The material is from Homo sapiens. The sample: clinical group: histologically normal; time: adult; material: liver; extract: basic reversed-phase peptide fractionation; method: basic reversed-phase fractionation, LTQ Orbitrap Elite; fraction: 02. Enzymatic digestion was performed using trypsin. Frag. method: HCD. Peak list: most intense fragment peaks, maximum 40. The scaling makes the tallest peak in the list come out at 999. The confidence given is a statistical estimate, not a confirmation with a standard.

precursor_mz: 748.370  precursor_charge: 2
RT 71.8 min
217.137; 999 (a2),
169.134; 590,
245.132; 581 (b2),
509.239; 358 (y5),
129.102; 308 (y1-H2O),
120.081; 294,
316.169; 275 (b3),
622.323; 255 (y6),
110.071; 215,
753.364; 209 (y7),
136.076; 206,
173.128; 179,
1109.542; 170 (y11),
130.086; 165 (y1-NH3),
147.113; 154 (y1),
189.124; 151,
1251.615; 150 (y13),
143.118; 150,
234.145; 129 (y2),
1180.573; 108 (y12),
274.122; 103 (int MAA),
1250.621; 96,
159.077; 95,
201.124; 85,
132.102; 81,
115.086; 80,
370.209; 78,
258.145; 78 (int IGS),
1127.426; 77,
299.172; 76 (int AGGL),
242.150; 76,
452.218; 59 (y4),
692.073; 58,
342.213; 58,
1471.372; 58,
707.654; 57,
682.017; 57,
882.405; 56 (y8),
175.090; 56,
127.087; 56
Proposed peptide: IMAAGGLQ(deam)MIGSMSK
Estimated confidence: confident
Modified residues: deamidation on Q8
Matched intensity: 60%
Measured neutral mass: 1494.725 Da
Residues whose order the peaks leave open: I1-M2, G5-L7, S12-M13